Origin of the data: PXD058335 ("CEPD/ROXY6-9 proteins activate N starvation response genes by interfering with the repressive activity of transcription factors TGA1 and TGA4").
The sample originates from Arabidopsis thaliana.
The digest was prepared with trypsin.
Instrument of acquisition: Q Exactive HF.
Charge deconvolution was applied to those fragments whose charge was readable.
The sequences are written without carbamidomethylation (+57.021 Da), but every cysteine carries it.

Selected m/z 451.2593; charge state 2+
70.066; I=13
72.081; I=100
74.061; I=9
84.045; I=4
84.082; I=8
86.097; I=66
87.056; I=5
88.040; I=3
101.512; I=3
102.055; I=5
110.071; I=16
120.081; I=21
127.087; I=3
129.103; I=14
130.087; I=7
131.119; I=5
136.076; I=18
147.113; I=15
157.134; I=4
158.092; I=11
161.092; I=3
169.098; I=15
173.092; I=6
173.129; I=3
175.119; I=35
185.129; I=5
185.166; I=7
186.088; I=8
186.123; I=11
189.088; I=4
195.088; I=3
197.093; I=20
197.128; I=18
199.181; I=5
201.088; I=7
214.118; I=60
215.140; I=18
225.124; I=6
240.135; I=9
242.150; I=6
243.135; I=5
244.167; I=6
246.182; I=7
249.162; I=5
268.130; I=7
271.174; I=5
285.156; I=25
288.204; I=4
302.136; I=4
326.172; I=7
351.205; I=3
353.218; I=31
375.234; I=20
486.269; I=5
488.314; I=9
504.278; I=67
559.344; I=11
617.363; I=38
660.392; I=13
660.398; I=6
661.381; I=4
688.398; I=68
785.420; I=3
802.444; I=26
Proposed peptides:
1. VNALESLR, probability 99%
Mods: none
Calculated monoisotopic mass: 900.5029 Da
Mass error: +1.3 ppm
Bonds covered: 7 of 7
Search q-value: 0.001
Order not fixed by the main ion series: none
Annotation: 175.119 y1 | 288.204 y2 | 375.234 y3 | 504.278 y4 | 617.363 y5 | 688.398 y6 | 802.444 y7 | 214.118 b2 | 285.156 b3 | 158.092 y1-NH3 | 271.174 y2-NH3 | 486.269 y4-H2O | 785.420 y7-NH3 | 197.093 b2-NH3 | 268.130 b3-NH3 | 186.123 a2 | 157.134 int AL-CO | 185.129 int AL | 186.088 int NA | 215.140 int LE-CO | 225.124 int LE-H2O | 243.135 int LE | 72.081 immonium V | 84.045 immonium E-H2O | 86.097 immonium L/I | 87.056 immonium N | 102.055 immonium E